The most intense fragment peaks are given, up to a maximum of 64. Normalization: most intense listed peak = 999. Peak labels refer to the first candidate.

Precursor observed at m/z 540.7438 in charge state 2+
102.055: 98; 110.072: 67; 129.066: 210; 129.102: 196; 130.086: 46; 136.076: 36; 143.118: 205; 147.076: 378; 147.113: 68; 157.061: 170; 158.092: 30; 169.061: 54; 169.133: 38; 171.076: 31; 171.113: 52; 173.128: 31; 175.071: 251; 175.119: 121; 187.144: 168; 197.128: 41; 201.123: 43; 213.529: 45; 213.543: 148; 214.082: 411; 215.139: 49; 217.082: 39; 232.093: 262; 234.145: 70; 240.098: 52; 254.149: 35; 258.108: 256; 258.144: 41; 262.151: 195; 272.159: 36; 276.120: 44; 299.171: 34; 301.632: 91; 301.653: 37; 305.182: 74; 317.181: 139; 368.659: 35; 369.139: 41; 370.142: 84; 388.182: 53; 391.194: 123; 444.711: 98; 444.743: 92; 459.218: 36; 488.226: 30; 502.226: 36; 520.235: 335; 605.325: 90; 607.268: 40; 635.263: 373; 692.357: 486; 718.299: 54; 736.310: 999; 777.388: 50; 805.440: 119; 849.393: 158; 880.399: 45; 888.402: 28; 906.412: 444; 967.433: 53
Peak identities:
- 102.055: imm E
- 143.118: GL-CO internal
- 147.076: a2+
- 157.061: b2-H2O+
- 158.092: y1-NH3+
- 171.113: GL internal
- 175.071: b2+
- 175.119: y1+
- 187.144: LT-CO internal
- 197.128: LT-H2O internal
- 214.082: b3-H2O+
- 215.139: LT internal
- 217.082: TD internal
- 232.093: b3+
- 254.149: GLT-H2O internal
- 258.144: SGL internal
- 262.151: y2+
- 272.159: GLT internal
- 368.659: y6++
- 391.194: y3+
- 488.226: y9-H2O++
- 502.226: y4-H2O+
- 520.235: y4+
- 635.263: y5+
- 718.299: y6-H2O+
- 736.310: y6+
- 849.393: y7+
- 888.402: y8-H2O+
- 906.412: y8+
Best candidate: SSGLTDEESR, probability 99%
Mods: none
Monoisotopic mass: 1079.4731 Da
Precursor mass error: -0.0 ppm
Neutral mass: 1079.473 Da

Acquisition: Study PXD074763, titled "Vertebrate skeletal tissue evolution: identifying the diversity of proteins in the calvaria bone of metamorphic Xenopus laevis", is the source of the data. The sample derives from Xenopus laevis. The sample: material: calvaria bone (frontoparietal); time: stage NF60 (metamorphic tadpole). Proteolytic enzyme: trypsin. Fragmentation was carried out by HCD, with Q Exactive HF-X as the instrument.